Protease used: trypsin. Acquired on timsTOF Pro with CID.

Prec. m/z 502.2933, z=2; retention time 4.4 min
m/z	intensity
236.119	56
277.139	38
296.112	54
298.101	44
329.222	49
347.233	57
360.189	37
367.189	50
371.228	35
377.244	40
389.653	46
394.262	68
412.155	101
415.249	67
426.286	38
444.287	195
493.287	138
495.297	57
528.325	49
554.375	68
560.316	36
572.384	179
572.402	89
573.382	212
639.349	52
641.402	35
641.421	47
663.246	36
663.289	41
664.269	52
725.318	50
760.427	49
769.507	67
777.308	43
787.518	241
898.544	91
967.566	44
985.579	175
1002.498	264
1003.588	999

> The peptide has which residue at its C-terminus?
Lysine (K).

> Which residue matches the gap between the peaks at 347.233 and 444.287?
The step is 97.054; proline (P) has residue mass 97.053 and matches it.

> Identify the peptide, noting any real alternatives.
SESKKPSLK
P(correct): 99%

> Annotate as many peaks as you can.
m/z 347.233: y3
m/z 444.287: y4
m/z 572.384: y5
m/z 787.518: y7
m/z 394.262: y7^2
m/z 560.316: b5
m/z 329.222: y3-H2O
m/z 554.375: y5-H2O
m/z 769.507: y7-H2O
m/z 898.544: y8-H2O
m/z 639.349: b6-H2O
m/z 1003.588: precursor